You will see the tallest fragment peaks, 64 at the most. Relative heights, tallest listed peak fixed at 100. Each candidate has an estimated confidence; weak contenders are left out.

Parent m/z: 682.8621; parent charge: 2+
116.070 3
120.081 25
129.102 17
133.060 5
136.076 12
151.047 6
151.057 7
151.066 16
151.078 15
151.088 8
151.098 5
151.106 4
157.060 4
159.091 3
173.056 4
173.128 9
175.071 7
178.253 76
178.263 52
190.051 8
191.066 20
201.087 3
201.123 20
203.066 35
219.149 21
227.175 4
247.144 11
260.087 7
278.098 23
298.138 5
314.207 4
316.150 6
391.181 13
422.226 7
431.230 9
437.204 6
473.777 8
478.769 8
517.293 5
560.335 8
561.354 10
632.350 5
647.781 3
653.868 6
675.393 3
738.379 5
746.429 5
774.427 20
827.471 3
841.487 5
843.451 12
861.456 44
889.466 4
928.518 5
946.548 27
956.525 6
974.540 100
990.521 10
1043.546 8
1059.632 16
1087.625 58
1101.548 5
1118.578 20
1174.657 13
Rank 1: FVQTRAASILSDG
Estimated probability: 0.99
Alternatives: none
PTMs: none
Mass error: +0.1 ppm
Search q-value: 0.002
Source protein: Cholesteryl ester transfer protein (CETP, P11597)
Order not fixed by the main ion series: F1-V2, D12-G13
What each peak is: imm(F) (120.081), y2-H2O (173.056), int SI-CO (173.128), int SD-CO (175.071), y2 (191.066), int SI (201.123), int SD (203.066), a2 (219.149), int IL (227.175), b2 (247.144), y3-H2O (260.087), y3 (278.098), int LSD-H2O (298.138), int SIL (314.207), int LSD (316.150), y4 (391.181), b8-H2O++ (422.226), b8++ (431.230), b9-H2O++ (478.769), b5 (632.350), a7 (746.429), b7 (774.427), b8-H2O (843.451), b8 (861.456), y9 (889.466), a9 (946.548), b9-H2O (956.525), b9 (974.540), y10 (990.521), a10 (1059.632), b10 (1087.625), y11-NH3 (1101.548), y11 (1118.578), b11 (1174.657)

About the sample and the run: Species: Homo sapiens. Conditions of this sample: material: brain tumor tissue; clinical group: medulloblastoma; extract: HLA class II immunoprecipitation (Tü39 and L243). The workflow contained no protease digestion step. Fragmentation by HCD; spectra measured on Orbitrap Fusion Lumos.